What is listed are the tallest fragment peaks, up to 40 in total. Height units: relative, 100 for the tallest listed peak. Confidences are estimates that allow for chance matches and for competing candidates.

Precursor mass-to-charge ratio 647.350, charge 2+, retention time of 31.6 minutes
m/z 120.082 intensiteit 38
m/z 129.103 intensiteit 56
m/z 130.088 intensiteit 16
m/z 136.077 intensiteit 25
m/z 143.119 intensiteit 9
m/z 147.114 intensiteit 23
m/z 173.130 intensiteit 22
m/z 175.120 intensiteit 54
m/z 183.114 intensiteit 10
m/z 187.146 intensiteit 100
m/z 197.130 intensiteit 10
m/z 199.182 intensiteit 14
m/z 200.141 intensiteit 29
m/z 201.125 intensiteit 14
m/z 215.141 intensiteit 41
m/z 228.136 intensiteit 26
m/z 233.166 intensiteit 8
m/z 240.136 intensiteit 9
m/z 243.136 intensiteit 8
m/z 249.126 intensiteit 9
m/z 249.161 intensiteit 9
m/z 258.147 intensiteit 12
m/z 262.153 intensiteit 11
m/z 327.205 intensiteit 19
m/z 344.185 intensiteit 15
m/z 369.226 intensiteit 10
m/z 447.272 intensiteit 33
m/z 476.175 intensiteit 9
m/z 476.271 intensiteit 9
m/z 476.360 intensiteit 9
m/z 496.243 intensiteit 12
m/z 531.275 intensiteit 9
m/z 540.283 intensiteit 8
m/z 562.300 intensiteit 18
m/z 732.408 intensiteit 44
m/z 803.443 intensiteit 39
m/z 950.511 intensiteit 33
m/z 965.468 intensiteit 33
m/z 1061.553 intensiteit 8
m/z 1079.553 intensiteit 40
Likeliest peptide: TIEFAGLDGSKR (99%)
Formula: C56H92N16O19; Organism: Homo sapiens; Precursor neutral mass: 1292.685 Da; Stretches of unproven order: T1-I2, G6-L7, G9-K11
Identified fragments: [(175.120, "y1 +R"), (447.272, "y4 +GSK"), (562.300, "y5 +D"), (732.408, "y7 +GL"), (803.443, "y8 +A"), (950.511, "y9 +F"), (1079.553, "y10 +E"), (540.283, "y10 2+"), (215.141, "b2 +TI"), (344.185, "b3 +E"), (1061.553, "y10-H2O"), (531.275, "y10-H2O 2+"), (197.130, "b2-H2O"), (187.146, "a2"), (243.136, "internal IE"), (120.082, "imm. F")]

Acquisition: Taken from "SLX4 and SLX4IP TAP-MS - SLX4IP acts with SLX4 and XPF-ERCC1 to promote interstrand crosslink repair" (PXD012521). Biological source: Homo sapiens. Sample details: strain: HEK293T; material: cells; genotype: stable expression of C-terminal SFB-tagged SLX4IP; treatment: untreated; extract: tandem affinity purification (streptavidin and S-protein beads). Peptides were produced with trypsin as the protease. These are HCD spectra acquired on Q Exactive.